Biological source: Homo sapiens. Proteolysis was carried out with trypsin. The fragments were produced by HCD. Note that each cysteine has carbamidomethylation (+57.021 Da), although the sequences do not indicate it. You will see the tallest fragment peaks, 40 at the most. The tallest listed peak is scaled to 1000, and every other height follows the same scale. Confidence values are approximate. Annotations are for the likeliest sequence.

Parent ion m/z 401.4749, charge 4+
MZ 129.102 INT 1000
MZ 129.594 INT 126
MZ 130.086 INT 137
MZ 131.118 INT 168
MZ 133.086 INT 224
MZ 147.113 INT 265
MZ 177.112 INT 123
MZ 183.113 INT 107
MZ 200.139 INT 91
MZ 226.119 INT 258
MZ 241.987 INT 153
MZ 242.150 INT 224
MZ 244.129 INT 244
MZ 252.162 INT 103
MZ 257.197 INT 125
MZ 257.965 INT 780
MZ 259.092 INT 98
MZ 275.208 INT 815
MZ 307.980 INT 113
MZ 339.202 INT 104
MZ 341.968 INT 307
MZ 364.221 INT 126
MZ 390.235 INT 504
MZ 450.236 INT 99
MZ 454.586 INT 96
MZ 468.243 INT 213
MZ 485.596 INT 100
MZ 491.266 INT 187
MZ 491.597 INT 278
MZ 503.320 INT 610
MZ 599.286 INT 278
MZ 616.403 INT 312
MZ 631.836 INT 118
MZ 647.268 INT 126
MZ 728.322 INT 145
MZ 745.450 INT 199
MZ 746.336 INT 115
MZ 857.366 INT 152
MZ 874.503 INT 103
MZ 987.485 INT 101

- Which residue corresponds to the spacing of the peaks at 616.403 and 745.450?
  For a gap of 129.047, the match is glutamate (E), with residue mass 129.043.

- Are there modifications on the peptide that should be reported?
  None to report.

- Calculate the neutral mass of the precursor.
  The neutral mass is 1601.870 Da, from (m/z − 1.00728) × 4.

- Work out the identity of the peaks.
  * 147.113 = y1
* 275.208 = y2
* 390.235 = y3
* 503.320 = y4
* 252.162 = y4 2+
* 616.403 = y5
* 745.450 = y6
* 631.836 = y10 2+
* 454.586 = y11 3+
* 242.150 = b2
* 987.485 = b8
* 129.102 = y1-H2O
* 130.086 = y1-NH3
* 257.197 = y2-H2O
* 129.594 = y2-NH3 2+
* 364.221 = y6-H2O 2+
* 244.129 = DK internal
* 259.092 = EE internal

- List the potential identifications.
  IQVKEMEELLDKK
Posterior probability: 99%

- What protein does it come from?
  Coiled-coil domain-containing protein 102B (CCDC102B, Q68D86), residues 385 to 397.

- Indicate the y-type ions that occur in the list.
  y1, y2, y3, y4, y5, y6, y10 and y11.

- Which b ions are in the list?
  b2 and b8.